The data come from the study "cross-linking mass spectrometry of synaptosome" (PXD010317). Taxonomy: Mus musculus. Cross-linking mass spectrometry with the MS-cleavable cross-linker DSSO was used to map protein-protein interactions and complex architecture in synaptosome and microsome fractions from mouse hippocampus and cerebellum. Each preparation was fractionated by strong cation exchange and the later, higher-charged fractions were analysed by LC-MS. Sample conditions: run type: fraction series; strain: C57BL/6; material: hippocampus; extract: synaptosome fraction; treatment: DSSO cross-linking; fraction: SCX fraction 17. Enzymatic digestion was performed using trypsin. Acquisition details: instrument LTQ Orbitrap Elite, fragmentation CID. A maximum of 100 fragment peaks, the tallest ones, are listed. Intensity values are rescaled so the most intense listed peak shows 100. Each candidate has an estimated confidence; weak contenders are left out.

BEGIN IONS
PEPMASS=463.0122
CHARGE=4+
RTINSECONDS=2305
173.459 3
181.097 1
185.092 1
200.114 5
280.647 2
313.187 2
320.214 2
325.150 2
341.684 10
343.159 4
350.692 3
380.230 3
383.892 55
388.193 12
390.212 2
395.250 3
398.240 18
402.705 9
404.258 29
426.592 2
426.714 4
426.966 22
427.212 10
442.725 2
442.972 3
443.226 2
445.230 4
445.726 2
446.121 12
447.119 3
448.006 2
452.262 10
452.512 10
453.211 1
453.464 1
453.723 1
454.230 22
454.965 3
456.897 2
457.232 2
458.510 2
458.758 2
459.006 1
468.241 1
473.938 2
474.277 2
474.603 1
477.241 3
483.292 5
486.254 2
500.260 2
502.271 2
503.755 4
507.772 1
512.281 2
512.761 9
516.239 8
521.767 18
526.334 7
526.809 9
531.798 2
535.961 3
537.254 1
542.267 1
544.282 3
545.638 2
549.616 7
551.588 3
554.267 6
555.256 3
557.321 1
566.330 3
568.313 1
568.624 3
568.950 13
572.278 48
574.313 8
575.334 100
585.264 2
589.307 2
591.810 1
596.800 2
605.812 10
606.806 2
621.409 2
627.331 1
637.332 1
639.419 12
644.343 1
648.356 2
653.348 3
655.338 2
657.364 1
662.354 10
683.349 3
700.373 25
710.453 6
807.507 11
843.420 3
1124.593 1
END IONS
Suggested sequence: [+43.0058]-RTSPSKPSSAPALKPGPK (60%)
Precursor neutral mass: 1848.020 Da
Ions assigned:
185.092: internal SP
200.114: b1
313.187: internal PSK
320.214: y6++
341.684: b6-H2O++
343.159: internal PSSA
350.692: b6++
380.230: y4-H2O
383.892: y12+++
388.193: b3
390.212: b7-H2O++
398.240: y4
404.258: y8++
426.592: y13+++
458.510: precursor-H2O++++
458.758: precursor-NH3++++
459.006: precursor-NH3++++ isotope
477.241: b9-H2O++
483.292: y10++
486.254: b9++
512.761: b10-H2O++
521.767: b10++
526.334: y5
526.809: y11++
535.961: b16+++
544.282: a5
554.267: b5-H2O
555.256: b5-NH3
566.330: y12-H2O++
568.313: b17+++
572.278: b5
575.334: y12++
605.812: b12++
639.419: y6
653.348: b13-H2O++
662.354: b13++
683.349: b6-NH3
700.373: b6
710.453: y7
807.507: y8